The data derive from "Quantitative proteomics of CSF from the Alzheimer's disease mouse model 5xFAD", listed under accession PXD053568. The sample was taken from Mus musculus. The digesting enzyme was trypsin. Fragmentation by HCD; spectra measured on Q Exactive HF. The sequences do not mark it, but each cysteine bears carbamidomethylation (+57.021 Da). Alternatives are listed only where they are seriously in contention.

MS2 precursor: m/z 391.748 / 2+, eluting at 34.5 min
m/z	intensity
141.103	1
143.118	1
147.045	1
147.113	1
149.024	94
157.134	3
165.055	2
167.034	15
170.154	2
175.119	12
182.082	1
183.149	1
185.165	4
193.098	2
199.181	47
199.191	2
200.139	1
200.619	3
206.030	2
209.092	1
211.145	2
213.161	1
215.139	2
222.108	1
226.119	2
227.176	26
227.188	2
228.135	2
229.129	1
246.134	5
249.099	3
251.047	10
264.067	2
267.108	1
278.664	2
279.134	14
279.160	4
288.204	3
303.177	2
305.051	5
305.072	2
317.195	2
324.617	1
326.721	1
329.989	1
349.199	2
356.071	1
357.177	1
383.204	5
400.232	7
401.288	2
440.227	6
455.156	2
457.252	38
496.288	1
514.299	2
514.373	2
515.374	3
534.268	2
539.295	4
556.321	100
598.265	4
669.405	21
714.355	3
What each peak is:
- 175.12: y1
- 303.18: y2
- 400.23: y3
- 457.25: y4
- 229.13: y4^2
- 556.32: y5
- 278.66: y5^2
- 669.41: y6
- 227.18: b2
- 383.20: y3-NH3
- 440.23: y4-NH3
- 539.30: y5-NH3
- 199.18: a2
- 185.17: internal LV-CO
- 213.16: internal LV
- 226.12: internal PQ
First choice: ILVGPQR (prob. 99%)
Modifications: none
Elemental formula: C35H63N11O9
Calculated monoisotopic mass: 781.4810 Da
Matched intensity: 56%
Bond coverage: 6 of 6
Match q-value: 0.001
From protein: Fibroblast growth factor receptor 3 (Fgfr3, Q61851)
Observed mass: 781.481 Da
Residues whose order the peaks leave open: none